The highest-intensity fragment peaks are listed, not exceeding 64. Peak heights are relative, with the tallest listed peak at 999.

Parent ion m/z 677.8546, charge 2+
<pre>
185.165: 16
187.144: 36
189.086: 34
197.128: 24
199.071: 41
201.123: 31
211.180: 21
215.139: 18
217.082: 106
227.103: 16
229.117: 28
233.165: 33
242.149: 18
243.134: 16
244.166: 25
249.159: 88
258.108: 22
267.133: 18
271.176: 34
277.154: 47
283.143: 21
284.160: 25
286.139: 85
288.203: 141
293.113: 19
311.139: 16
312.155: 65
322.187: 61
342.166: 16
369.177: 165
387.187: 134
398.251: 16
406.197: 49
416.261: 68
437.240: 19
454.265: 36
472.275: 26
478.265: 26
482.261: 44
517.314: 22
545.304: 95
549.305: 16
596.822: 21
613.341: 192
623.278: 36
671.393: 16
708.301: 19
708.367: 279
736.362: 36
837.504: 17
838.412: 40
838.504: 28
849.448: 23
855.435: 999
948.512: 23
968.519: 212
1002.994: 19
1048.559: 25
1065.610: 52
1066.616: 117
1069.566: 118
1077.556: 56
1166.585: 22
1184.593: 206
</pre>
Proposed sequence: GIDTIFYEQLR - confident
Mods: none
Formula: C62H95N15O19
Precursor mass error: +1.3 ppm
Intensity explained: 70%
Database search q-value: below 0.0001
Measured neutral mass: 1353.695 Da
Ion assignments: y6 (855.435); y5 (708.367); y7 (968.519); y9 (1184.593); b4-H2O (369.177); y2 (288.203); b4 (387.187); y8 (1069.566); internal DT (217.082); y4 (545.304); b3 (286.139); y3 (416.261); b5-H2O (482.261); internal DT-H2O (199.071); y6-NH3 (838.412); internal TI-CO (187.144); y2-NH3 (271.176); internal DT-CO (189.086); internal ID-CO (201.123); internal ID (229.117); internal TI-H2O (197.128); internal EQ (258.108); y9-H2O (1166.585); internal FY-CO (283.143); internal YE (293.113); internal TI (215.139); internal QL (242.149); y3-H2O (398.251); internal FY (311.139)
Probably mixed in: YIEVIIGEDFR (2+), giving b2 (277.154); y2 (322.187); b3 (406.197); y5 (623.278); y6 (736.362); y7 (849.448); y8 (948.512); y9 (1077.556)

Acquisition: The sample originates from Chlorobaculum tepidum TLS. Proteins were subjected to digestion with trypsin. Which fragmentation method? HCD.